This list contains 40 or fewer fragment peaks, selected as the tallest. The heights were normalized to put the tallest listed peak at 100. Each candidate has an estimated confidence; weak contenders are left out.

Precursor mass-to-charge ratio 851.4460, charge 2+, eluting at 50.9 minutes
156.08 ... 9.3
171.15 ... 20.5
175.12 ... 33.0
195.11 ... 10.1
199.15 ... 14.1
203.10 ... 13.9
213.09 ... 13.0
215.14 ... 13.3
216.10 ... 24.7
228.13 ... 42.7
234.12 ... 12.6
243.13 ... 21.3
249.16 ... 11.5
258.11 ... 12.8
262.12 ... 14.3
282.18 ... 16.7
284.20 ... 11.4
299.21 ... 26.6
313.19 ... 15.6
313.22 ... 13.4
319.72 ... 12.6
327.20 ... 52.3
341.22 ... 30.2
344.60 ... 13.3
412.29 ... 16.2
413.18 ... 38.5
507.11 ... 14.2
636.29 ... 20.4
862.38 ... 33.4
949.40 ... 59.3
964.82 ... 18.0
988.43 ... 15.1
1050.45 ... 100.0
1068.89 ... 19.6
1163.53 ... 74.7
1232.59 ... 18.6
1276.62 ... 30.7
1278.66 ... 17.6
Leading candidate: VVGGLLLTSPETC[Carbamidomethyl]AER 0.99
Mods: carbamidomethylation on C13; Monoisotopic mass: 1700.8767 Da; Error: +0.4 ppm; Matched intensity: 59%; Cleavages seen: 9 of 15; Source protein: Oxidoreductase YkvO (MMYC01_210705, A0A175VTV6); Protein positions: 217-232; Protein's organism: Madurella mycetomatis; Precursor neutral mass: 1700.877 Da; Order not shown by the fragments: P10-E11, T12-E15
Annotation:
y1: 175.12
y5: 636.29
y7: 862.38
y8: 949.40
y9: 1050.45
y10: 1163.53
y11: 1276.62
b2: 199.15
b4: 313.19
a2: 171.15
int(LT): 215.14
int(GGL): 228.13
int(GLL): 284.20
int(VGGL): 327.20
int(GGLL): 341.22

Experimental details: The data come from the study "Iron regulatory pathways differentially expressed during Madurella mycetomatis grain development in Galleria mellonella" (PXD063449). Sample: Madurella mycetomatis. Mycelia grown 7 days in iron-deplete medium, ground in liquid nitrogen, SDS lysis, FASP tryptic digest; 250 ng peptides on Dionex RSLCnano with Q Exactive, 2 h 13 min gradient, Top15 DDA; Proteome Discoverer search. The sample: strain: MM55; material: mycelia; treatment: iron limitation; time: 7 days; medium: iron-deplete yeast nitrogen base with glucose and glutamine, pH 6.5; extract: SDS lysate, FASP tryptic digest. The protein sample was treated with trypsin for digestion. Instrument = Q Exactive; fragmentation = HCD.